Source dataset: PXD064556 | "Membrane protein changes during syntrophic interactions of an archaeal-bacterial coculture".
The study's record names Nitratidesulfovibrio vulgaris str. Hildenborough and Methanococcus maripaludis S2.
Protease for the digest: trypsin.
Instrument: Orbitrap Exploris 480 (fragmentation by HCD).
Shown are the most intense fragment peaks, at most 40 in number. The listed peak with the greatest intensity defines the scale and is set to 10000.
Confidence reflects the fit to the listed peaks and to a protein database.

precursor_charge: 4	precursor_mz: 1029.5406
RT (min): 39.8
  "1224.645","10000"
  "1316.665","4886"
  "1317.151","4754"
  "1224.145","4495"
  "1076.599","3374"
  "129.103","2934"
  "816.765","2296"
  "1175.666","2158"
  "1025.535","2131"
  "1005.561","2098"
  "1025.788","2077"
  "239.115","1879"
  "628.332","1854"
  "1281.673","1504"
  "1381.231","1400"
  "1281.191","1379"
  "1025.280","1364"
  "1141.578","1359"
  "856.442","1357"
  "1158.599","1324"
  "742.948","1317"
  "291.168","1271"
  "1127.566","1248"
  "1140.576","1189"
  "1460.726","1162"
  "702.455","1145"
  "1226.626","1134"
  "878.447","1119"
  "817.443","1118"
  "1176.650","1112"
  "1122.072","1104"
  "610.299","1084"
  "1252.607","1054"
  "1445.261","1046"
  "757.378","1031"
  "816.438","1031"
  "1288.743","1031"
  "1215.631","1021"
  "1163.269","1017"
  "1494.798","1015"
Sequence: AKEDAIEVDGVVQEALPNAMFRVELQN(+0.98)GHEVLAHISGK
Probability correct: 20%
Next best: AKEDAIEVDGVVQEALPNAMFRVELQNGHEVLAHISGK at M+1 10%; AKEDAIEVDGVVQEALPN(+0.98)AMFRVELQNGHEVLAHISGK 5%
Neutral mass: 4114.133 Da
Annotation (top candidate): 1224.645: y22^2, 1316.665: y24^2, 129.103: y1-H2O, 816.765: y22^3, 1025.535: p-NH3^4 M+1, 1025.788: p-NH3^4 M+2, 628.332: b6, 1381.231: y25^2, 1281.191: y23^2, 1025.280: p-NH3^4, 856.442: b8, 291.168: y3, 1127.566: b11, 1226.626: b12, 1445.261: y26^2, 757.378: b7, 1215.631: y22-H2O^2, 1163.269: y32^3, 1494.798: y27^2